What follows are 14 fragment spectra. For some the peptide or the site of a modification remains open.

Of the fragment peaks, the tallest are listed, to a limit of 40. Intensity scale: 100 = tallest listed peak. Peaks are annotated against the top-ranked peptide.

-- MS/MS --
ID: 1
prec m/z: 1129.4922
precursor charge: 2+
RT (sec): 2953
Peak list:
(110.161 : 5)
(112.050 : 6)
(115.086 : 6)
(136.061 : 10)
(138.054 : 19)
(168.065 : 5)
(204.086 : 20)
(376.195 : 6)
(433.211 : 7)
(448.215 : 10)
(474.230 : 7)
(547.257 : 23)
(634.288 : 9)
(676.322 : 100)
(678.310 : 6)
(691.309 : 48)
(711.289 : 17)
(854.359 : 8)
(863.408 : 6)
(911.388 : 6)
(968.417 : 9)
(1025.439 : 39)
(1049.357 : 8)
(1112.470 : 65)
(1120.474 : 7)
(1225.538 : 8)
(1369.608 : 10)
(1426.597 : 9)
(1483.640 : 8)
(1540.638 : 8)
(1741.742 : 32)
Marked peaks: none
Candidate: no confident match

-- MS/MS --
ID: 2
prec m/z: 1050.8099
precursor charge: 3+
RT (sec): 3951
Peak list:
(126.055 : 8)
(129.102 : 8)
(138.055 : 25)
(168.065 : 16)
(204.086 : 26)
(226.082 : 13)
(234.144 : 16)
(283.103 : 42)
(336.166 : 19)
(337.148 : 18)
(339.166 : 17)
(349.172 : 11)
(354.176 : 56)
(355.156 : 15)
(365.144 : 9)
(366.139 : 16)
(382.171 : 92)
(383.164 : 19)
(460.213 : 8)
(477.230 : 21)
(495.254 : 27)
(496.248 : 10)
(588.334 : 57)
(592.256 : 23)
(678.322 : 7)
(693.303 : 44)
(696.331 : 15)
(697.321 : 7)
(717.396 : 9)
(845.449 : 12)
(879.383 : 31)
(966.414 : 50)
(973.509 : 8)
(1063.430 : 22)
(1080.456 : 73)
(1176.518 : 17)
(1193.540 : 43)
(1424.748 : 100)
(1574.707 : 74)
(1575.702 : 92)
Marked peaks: none
Candidate: unidentified

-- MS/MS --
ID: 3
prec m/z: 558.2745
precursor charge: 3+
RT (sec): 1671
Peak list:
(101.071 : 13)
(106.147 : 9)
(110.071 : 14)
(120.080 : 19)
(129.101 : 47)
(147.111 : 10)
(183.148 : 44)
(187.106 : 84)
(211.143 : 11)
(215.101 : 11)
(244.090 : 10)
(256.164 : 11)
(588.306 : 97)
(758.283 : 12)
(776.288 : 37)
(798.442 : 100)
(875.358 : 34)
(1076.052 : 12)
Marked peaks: 588.306 [y5] | 798.442 [y7 +PL] | 776.288 [b6] | 875.358 [b7 +V] | 758.283 [b6-H2O] | 183.148 [int. PL-CO] | 187.106 [int. SV] | 211.143 [int. PL]
Candidate: [Acetyl]-M[Oxidation]NRNDSVPLPTNTR 60%

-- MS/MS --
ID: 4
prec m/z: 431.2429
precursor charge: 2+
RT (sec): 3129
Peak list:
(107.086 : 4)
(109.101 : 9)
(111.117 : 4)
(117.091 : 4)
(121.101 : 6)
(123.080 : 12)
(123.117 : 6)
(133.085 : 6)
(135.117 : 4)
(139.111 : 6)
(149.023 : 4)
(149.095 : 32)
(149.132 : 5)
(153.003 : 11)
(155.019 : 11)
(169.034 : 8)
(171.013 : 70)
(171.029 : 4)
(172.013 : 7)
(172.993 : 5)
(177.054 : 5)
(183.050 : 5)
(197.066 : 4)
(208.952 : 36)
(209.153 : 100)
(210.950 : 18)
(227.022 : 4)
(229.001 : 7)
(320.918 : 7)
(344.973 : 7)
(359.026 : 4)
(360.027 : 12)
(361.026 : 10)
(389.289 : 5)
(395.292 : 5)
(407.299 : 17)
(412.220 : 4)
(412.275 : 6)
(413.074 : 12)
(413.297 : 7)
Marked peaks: none
Candidate: no reliable match

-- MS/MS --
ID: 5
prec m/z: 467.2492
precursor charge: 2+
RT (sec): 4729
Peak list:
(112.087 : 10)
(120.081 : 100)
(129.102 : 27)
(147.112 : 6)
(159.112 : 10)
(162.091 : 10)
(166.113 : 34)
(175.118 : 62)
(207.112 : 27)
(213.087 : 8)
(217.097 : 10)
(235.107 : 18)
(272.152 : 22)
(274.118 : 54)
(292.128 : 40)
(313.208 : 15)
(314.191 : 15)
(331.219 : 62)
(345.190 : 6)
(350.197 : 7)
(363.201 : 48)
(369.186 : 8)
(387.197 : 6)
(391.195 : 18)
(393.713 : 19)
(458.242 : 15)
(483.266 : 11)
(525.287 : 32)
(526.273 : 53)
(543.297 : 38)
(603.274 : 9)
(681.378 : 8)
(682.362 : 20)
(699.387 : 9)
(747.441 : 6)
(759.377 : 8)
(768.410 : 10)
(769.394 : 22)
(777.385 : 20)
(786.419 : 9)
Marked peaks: none
Candidate: unassigned

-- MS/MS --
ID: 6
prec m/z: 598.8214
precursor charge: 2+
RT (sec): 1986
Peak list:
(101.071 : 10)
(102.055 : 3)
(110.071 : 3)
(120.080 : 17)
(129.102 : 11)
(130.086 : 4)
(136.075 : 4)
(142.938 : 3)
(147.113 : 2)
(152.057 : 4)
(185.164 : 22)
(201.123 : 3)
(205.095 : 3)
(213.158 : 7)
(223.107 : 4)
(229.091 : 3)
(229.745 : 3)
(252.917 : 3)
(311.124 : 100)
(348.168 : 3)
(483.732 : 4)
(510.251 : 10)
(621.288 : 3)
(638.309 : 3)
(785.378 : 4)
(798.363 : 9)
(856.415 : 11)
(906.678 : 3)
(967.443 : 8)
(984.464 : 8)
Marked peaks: none
Candidate: none found

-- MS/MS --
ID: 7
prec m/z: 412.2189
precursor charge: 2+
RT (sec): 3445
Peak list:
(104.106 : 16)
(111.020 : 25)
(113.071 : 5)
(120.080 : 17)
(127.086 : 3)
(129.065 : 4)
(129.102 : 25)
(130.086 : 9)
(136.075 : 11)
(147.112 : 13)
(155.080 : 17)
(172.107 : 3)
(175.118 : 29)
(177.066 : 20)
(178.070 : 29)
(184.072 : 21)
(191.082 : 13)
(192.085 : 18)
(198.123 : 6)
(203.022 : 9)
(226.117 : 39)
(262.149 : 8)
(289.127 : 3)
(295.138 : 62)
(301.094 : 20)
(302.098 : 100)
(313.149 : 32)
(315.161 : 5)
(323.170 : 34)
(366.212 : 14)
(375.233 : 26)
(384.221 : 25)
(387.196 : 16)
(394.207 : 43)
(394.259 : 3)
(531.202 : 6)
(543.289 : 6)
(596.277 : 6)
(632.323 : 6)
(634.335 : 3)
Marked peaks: none
Candidate: unidentified

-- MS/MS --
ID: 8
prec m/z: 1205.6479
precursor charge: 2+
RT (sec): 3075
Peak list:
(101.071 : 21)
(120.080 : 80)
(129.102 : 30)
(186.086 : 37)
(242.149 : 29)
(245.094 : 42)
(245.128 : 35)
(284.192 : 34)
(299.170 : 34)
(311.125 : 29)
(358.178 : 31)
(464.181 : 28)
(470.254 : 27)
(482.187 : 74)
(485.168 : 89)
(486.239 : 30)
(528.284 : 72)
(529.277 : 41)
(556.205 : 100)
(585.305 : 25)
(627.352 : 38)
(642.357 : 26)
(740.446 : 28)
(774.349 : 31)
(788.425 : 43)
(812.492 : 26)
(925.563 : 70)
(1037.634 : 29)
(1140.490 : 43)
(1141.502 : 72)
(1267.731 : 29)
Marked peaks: none
Candidate: unknown

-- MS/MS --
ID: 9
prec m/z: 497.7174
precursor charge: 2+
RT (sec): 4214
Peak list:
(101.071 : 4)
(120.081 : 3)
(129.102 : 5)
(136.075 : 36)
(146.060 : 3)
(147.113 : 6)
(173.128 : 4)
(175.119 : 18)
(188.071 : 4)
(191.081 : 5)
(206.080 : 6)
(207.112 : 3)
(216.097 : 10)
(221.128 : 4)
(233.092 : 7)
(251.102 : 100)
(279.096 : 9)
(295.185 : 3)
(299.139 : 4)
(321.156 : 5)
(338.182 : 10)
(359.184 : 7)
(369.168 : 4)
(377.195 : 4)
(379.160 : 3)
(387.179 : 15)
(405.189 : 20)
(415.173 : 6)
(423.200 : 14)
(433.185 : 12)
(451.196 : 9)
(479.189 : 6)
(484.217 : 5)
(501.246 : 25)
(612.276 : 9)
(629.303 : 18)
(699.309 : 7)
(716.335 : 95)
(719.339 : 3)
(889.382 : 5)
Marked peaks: 175.119 [y1 +R] | 338.182 [y2 +Y] | 501.246 [y3 +Y] | 629.303 [y4 +Q] | 716.335 [y5 +S] | 279.096 [b2 +DY] | 321.156 [y2-NH3] | 484.217 [y3-NH3] | 612.276 [y4-NH3] | 699.309 [y5-NH3] | 251.102 [a2] | 216.097 [int. SQ] | 379.160 [int. YSQ] | 101.071 [Imm-Q] | 136.075 [Imm-Y]
Candidate: DYSQYYR 90%
Bond coverage: 5 of 6

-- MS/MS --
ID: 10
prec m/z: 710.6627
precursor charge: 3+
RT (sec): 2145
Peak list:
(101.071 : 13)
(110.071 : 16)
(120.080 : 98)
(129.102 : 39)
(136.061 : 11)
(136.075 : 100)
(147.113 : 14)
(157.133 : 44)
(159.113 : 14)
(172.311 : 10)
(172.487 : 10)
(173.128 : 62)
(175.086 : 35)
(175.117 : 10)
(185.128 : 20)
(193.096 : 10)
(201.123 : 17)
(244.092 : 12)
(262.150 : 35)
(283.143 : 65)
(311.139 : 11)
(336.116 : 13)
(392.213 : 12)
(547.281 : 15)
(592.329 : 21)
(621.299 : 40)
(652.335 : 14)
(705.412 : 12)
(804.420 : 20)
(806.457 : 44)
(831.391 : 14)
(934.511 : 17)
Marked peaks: none
Candidate: none found

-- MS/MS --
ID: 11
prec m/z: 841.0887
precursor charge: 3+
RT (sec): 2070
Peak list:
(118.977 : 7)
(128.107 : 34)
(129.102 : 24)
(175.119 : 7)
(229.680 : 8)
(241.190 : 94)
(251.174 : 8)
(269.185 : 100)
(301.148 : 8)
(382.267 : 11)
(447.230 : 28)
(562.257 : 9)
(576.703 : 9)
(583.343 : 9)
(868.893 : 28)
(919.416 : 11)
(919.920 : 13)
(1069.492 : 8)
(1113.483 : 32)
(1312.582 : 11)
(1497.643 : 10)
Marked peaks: none
Candidate: no peptide assigned

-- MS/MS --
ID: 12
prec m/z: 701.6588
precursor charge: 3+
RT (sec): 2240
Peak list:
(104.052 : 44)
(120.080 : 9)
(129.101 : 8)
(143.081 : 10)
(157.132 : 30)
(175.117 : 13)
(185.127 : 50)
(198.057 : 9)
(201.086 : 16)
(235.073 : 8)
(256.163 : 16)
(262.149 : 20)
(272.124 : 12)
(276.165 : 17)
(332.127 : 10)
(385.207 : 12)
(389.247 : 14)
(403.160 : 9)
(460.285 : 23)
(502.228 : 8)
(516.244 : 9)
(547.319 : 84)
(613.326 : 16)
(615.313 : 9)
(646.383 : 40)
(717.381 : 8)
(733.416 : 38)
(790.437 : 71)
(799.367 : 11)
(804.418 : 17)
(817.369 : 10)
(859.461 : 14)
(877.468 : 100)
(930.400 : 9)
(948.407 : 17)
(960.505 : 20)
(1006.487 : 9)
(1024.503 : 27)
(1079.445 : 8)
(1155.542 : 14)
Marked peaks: 175.117 [y1 +R] | 276.165 [y2 +T] | 389.247 [y3 +I] | 460.285 [y4 +A] | 547.319 [y5 +S] | 646.383 [y6 +V] | 733.416 [y7 +S] | 790.437 [y8 +G] | 877.468 [y9 +S] | 1024.503 [y10 +M[Oxidation]] | 1155.542 [y11 +M] | 185.127 [b2 +IA] | 256.163 [b3 +A] | 385.207 [b4 +E] | 516.244 [b5 +M] | 615.313 [b6 +V] | 817.369 [b8 +DS] | 948.407 [b9 +M] | 1079.445 [b10 +M] | 859.461 [y9-H2O] | 960.505 [y10-CH4SO] | 1006.487 [y10-H2O] | 799.367 [b8-H2O] | 930.400 [b9-H2O] | 157.132 [a2] | 143.081 [int. AA] | 201.086 [int. AE] | 235.073 [int. M[Oxidation]S] | 272.124 [int. AAE] | 332.127 [int. AEM] | 403.160 [int. AAEM] | 104.052 [Imm-M]
Candidate: IAAEMVDSMMM[Oxidation]SGSVSAITR 99%
Bond coverage: 17 of 19

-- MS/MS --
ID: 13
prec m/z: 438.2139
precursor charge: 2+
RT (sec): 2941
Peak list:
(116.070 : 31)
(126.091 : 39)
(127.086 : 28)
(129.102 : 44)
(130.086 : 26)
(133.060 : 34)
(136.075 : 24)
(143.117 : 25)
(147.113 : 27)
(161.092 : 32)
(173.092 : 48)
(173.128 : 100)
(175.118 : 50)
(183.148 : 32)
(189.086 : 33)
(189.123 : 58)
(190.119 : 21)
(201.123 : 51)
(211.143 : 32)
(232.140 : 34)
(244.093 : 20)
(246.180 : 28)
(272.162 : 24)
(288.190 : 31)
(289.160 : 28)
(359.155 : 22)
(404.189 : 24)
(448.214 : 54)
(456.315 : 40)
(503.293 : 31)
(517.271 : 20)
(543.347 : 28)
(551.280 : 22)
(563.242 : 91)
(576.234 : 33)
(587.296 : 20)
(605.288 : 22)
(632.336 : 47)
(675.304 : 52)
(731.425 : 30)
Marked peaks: 175.118 [y1 +R] | 289.160 [y2 +N] | 503.293 [y4 +TL] | 632.336 [y5 +E] | 244.093 [b2 +DQ]
Candidate: DQETLNR 65%

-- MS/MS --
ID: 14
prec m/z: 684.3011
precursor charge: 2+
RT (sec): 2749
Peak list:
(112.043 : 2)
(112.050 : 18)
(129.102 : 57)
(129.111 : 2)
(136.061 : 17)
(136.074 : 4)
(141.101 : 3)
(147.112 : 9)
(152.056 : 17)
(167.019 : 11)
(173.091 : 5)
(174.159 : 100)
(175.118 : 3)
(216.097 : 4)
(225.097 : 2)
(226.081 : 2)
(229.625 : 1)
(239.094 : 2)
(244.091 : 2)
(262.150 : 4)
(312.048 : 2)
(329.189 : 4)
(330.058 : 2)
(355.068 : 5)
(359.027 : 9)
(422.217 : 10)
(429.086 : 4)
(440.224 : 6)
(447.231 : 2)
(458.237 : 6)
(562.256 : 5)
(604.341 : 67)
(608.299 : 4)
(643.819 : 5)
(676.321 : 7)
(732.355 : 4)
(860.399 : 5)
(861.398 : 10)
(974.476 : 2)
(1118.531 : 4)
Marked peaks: none
Candidate: not identified

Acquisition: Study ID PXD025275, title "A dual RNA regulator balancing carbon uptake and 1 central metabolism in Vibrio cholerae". The analysed material came from Vibrio cholerae O1 biovar El Tor str. N16961. Recorded for this sample: material: cell lysate immunoprecipitate; genotype: wild type with SPA-tagged vcdP over-expression plasmid; treatment: anti-FLAG pull-down; medium: LB; time: mid-log phase. The peptides come from proteins digested with trypsin. Fragment spectra were generated by HCD and measured on Q Exactive Plus.